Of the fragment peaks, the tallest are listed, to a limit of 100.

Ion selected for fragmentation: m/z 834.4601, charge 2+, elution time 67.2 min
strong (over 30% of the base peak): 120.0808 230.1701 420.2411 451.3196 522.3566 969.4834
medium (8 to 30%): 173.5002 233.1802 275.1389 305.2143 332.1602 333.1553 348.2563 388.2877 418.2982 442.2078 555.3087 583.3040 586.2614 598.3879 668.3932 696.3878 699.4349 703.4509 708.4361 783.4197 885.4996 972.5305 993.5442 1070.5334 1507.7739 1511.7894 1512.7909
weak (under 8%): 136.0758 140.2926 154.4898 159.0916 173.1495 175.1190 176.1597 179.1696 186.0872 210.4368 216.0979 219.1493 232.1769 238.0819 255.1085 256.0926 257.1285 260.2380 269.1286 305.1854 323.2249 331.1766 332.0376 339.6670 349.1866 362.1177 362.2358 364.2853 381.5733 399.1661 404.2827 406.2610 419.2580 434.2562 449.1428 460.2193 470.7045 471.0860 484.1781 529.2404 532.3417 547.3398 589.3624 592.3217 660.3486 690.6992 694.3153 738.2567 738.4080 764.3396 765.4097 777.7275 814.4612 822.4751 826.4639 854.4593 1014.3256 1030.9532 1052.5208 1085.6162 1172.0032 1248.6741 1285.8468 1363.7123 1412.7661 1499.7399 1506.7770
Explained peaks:
120.0808 immonium F
136.0758 immonium Y
305.2143 tag ion
420.2411 b1
451.3196 y1
555.3087 a2
583.3040 b2
598.3879 y2
668.3932 a3
696.3878 b3
699.4349 y3
765.4097 b4-H2O
783.4197 b4
814.4612 y4
826.4639 a5
854.4593 b5
885.4996 y5
969.4834 b6
972.5305 y6
1052.5208 b7-H2O
1070.5334 b7
1085.6162 y7
1248.6741 y8
Peptide: [+304.2071]-DYLSADTFK[+304.2071]
Reliability: confident, 99%
Close rivals: nothing close
Modified residues: a TMTpro tag on the N-terminus and a TMTpro tag on K9; Elemental formula: C64[13C]14H120N12[15N]4O23; Calculated mass: 1666.9063 Da; Bond coverage: 8 of 8

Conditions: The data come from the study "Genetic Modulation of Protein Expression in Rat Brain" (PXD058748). The sample analysed here came from Rattus norvegicus. The sample: material: whole brain. The peptides come from proteins digested with trypsin. Instrument = Orbitrap Fusion; fragmentation = HCD.